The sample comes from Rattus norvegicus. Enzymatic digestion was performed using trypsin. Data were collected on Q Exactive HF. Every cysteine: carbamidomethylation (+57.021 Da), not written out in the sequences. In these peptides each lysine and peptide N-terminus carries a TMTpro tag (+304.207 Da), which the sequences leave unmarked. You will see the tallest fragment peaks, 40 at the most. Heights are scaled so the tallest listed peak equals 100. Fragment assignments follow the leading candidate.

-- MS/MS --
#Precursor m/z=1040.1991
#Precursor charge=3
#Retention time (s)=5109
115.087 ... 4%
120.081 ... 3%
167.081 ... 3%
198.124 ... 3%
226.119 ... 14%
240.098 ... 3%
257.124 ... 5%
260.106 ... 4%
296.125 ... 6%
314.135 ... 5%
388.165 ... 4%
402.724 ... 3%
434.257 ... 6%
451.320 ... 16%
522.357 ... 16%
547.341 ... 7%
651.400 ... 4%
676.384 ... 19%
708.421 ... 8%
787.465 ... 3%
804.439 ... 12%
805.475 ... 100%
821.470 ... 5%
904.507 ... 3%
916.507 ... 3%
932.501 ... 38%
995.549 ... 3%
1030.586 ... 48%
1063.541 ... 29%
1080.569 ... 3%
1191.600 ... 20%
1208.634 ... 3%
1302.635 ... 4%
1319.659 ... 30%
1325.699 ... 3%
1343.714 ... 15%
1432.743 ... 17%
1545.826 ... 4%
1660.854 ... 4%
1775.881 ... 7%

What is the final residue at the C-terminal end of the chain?
Lysine (K)

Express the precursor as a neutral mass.
It is 3117.575 Da, since (m/z − 1.00728) × 3 gives that value.

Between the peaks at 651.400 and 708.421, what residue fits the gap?
Gap: 57.021 | Match: glycine (G) | Residue mass: 57.021

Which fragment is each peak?
internal PQ-CO at 198.124, internal PQ at 226.119, internal QQ at 257.124, internal QM at 260.106, internal PSE-H2O at 296.125, internal PSE at 314.135, internal QQM at 388.165, b1+ at 434.257, y1+ at 451.320, y2+ at 522.357, b2+ at 547.341, y3+ at 651.400, b3+ at 676.384, y4+ at 708.421, y5-H2O+ at 787.465, b4+ at 804.439, y5+ at 805.475, a5+ at 904.507, y6-NH3+ at 916.507, b5+ at 932.501, y7+ at 1030.586, b6+ at 1063.541, b7+ at 1191.600, b8-NH3+ at 1302.635, b8+ at 1319.659, y10-H2O+ at 1325.699, y10+ at 1343.714, b9+ at 1432.743, b10+ at 1545.826, b11+ at 1660.854, b12+ at 1775.881

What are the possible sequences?
ELEQQMQQILDDPSEPQPGEAK (confidence 0.99)